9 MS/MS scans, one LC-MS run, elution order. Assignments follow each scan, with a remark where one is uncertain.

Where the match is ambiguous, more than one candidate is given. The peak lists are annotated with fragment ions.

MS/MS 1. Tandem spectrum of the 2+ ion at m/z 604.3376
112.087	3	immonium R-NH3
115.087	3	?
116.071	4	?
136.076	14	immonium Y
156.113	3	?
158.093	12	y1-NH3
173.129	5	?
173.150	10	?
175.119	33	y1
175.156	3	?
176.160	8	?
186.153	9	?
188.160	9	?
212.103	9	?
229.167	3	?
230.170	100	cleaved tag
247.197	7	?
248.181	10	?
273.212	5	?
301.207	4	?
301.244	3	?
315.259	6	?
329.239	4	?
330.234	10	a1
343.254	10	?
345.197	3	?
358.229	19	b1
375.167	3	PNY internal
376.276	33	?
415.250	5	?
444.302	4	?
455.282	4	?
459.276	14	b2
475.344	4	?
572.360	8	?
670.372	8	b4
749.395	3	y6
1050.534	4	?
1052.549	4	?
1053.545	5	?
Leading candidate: [TMT6plex]-QTPNYSLR
Conf.: leaning, 65%
Alternative assignments: none of these (doubtful, 35%)

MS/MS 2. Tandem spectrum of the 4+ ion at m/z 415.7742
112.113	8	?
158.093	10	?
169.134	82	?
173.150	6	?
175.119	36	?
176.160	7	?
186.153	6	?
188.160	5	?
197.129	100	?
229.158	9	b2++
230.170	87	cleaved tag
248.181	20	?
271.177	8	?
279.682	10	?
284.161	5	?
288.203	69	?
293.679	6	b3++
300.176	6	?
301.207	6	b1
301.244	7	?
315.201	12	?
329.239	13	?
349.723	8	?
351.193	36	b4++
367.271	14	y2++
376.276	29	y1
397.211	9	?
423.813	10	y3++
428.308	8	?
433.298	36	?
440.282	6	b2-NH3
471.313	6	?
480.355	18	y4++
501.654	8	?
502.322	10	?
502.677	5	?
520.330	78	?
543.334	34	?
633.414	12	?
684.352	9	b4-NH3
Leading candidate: [TMT6plex]-AREDLIK[TMT6plex]K[TMT6plex]
Conf.: confident, 99%

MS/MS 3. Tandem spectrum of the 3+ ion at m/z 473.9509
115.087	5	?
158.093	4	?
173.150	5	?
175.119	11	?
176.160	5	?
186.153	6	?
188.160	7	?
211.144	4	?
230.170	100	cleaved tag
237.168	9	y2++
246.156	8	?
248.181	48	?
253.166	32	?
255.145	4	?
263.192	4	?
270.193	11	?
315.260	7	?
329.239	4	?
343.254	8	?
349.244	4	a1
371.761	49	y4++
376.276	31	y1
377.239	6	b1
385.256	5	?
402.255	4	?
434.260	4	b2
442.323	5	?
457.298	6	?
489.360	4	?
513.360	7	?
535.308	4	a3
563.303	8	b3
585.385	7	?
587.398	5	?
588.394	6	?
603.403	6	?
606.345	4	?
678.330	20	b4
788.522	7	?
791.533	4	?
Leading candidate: [TMT6plex]-FGEDLRPK[TMT6plex]
Conf.: fairly confident, 85%
Alternative assignments: none of these (doubtful, 15%)

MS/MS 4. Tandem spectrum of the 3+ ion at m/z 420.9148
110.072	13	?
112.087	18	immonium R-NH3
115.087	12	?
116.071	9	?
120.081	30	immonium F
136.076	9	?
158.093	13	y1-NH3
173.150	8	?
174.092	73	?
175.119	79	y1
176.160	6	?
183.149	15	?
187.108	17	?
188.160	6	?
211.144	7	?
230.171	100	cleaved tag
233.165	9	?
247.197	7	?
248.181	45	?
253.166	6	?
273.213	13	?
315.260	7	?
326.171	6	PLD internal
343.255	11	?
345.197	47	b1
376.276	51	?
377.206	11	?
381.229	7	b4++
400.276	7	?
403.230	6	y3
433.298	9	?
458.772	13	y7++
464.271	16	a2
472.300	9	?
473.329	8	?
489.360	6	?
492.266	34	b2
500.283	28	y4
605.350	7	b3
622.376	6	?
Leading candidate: [TMT6plex]-DFIRPLDR
Conf.: fairly confident, 90%

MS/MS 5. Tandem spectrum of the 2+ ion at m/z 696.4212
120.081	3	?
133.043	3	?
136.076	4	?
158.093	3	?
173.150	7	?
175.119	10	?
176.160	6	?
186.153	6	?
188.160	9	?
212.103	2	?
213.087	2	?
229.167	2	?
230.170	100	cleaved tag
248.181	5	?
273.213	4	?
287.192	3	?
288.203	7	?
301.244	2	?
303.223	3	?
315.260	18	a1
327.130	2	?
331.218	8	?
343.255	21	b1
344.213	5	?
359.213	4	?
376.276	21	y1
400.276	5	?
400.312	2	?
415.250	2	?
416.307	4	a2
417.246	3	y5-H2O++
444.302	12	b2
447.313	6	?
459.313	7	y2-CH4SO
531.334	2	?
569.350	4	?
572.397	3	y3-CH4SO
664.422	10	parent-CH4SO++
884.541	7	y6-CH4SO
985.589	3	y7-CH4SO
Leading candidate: [TMT6plex]-ITPTNLM[Oxidation]K[TMT6plex]
Conf.: doubtful, 35%
Alternative assignments: [TMT6plex]-GHDRPRRLR (doubtful, 5%); none of these (tentative, 60%)

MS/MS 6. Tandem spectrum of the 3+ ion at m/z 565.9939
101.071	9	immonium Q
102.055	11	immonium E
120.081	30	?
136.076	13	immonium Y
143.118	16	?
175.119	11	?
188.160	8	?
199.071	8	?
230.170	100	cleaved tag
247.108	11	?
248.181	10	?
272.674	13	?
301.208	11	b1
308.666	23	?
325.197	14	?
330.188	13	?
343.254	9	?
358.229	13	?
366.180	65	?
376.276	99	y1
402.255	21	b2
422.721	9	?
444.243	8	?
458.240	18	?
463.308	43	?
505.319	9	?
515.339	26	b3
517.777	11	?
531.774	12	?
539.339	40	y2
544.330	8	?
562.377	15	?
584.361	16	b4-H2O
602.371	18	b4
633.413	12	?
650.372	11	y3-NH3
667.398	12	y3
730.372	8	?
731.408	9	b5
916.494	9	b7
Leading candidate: [TMT6plex]-ATLSEQGLQYK[TMT6plex]
Conf.: confident, 99%

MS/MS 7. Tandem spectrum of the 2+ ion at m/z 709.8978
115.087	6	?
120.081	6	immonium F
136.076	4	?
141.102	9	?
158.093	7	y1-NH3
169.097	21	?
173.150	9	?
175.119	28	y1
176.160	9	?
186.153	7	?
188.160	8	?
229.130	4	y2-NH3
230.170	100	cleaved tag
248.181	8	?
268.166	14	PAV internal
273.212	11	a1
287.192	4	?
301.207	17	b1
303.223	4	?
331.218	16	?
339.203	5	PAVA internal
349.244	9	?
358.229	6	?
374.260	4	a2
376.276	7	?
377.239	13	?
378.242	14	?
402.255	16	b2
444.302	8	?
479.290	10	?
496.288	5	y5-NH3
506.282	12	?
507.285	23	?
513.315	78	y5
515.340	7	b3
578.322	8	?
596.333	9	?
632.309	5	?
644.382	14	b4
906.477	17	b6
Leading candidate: [TMT6plex]-ATIEFDPAVAR
Conf.: fairly confident, 90%

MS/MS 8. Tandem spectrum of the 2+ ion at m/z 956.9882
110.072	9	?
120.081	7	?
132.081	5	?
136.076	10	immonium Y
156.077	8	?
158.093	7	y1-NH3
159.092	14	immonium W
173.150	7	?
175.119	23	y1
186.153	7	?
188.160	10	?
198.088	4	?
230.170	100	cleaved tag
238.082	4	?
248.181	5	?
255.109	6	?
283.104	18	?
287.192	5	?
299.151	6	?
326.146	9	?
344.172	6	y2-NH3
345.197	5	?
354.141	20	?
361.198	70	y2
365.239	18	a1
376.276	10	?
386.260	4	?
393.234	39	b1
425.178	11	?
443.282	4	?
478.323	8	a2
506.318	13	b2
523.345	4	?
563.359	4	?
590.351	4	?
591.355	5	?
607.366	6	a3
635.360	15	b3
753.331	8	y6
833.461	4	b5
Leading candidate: [TMT6plex]-YIEPTVLDYGGDWR
Conf.: fairly confident, 95%

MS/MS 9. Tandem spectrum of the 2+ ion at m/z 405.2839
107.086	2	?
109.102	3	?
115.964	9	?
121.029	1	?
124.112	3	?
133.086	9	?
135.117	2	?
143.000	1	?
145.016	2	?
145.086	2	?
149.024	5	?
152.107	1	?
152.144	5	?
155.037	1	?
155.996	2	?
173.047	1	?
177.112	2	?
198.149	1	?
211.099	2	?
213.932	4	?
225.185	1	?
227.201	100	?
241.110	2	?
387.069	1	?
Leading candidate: unknown

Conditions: The sample is from Emiliania huxleyi. Digest: trypsin. Acquisition details: instrument Q Exactive HF, fragmentation HCD.